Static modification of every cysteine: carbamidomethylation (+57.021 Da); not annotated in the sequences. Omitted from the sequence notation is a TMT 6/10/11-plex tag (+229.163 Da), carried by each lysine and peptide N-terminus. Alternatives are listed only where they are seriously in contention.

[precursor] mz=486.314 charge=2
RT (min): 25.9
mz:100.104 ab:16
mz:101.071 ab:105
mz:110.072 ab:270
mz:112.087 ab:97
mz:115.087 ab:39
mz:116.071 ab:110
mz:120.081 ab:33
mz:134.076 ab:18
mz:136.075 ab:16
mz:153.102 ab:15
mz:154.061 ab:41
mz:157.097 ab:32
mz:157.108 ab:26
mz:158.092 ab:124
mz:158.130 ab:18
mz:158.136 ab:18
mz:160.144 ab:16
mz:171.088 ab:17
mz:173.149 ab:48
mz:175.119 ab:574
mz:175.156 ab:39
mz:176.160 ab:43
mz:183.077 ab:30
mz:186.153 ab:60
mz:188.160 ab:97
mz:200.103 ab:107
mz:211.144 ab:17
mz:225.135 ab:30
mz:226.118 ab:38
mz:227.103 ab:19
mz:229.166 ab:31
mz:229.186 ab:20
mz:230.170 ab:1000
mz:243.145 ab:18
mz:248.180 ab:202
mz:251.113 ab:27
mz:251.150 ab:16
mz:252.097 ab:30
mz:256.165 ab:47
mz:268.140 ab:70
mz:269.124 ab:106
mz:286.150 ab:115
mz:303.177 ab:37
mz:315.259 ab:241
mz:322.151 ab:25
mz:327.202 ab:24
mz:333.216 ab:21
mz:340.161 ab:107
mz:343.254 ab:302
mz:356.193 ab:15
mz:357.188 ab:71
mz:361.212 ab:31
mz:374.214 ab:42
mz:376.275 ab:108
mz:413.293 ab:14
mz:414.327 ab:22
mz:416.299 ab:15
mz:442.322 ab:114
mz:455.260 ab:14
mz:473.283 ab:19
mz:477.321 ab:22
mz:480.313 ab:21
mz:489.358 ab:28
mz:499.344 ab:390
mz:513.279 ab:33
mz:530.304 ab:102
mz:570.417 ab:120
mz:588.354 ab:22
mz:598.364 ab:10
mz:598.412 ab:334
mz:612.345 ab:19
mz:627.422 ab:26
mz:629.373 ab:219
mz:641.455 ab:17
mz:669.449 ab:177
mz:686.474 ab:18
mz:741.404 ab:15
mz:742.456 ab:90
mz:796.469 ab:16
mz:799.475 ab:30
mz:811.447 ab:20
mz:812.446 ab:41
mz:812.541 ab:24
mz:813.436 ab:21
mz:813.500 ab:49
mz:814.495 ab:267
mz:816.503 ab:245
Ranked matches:
1) IVGVAQR [high]
Chemical formula: C40[13C]4H79N12[15N]O11; Theoretical neutral mass: 970.6127 Da; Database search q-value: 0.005; Measured neutral mass: 970.613 Da; Cleavage: one end was not made by the enzyme
Fragment ions: 175.119: y1, 303.177: y2, 374.214: y3, 473.283: y4, 530.304: y5, 629.373: y6, 343.254: b1, 442.322: b2, 499.344: b3, 598.412: b4, 669.449: b5, 157.108: y1-18, 158.092: y1-17, 286.150: y2-17, 357.188: y3-17, 513.279: y5-17, 612.345: y6-17, 315.259: a1, 414.327: a2, 570.417: a4, 641.455: a5, 256.165: internal-VGV, 327.202: internal-VGVA, 356.193: internal-GVAQ, 101.071: imm(Q), 112.087: imm(R-17), 230.170: whole tag

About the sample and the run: The sample material stems from Homo sapiens. Sample details: run type: fraction series; material: corneal stroma tissue (surgical lenticule); clinical group: myopia; tmt channels: low myopia (3 pools) and high myopia (3 pools); fraction: fraction 14. The proteins underwent trypsin digestion. Precursors were fragmented using HCD; instrument: Q Exactive.